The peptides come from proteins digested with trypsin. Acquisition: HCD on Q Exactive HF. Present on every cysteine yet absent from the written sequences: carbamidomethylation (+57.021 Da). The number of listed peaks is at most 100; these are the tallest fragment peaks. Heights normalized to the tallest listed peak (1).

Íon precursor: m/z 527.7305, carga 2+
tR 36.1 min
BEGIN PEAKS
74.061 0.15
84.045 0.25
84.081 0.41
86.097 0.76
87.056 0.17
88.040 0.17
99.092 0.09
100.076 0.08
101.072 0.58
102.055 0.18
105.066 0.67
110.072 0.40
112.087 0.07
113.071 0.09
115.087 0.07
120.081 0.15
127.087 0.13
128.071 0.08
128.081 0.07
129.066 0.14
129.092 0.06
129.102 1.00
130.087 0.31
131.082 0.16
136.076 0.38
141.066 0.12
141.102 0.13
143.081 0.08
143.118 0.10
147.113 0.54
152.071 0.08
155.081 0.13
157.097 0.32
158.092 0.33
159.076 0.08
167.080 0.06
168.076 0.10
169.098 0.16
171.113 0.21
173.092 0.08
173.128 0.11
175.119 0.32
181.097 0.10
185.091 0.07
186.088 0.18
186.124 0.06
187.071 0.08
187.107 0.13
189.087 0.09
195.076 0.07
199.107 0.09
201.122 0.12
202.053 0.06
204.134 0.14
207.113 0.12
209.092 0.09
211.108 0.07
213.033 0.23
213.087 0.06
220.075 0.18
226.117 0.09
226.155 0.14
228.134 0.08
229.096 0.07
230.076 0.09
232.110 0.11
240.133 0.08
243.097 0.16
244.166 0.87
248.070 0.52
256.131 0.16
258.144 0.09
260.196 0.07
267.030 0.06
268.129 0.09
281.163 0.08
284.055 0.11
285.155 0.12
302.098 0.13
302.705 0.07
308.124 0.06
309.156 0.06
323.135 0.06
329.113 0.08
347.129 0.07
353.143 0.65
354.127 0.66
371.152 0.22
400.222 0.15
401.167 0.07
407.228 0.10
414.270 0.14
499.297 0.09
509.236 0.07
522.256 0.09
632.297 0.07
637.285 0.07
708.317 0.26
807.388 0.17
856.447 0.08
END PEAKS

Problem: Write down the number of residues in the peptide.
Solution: Its length is 9 residues.

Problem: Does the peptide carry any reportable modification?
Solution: No, none to report.

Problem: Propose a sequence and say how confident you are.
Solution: SCVADDYPK
Probability: 99%

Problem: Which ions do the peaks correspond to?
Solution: {"y(1)": 147.113, "y(2)": 244.166, "y(3)": 407.228, "y(4)": 522.256, "y(5)": 637.285, "y(6)": 708.317, "y(7)": 807.388, "b(2)": 248.070, "y(1)-H2O": 129.102, "y(1)-NH3": 130.087, "y(2)-H2O": 226.155, "a(2)": 220.075, "immonium K-NH3": 84.081, "immonium D": 88.040, "immonium Y": 136.076}

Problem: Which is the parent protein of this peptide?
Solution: Hydroxyacid-oxoacid transhydrogenase, mitochondrial (hphd-1, Q9U2M4, Caenorhabditis elegans), residues 339 to 347.

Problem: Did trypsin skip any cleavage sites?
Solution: It has none.

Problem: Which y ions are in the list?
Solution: y1, y2, y3, y4, y5, y6 and y7.

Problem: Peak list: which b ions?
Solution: b2.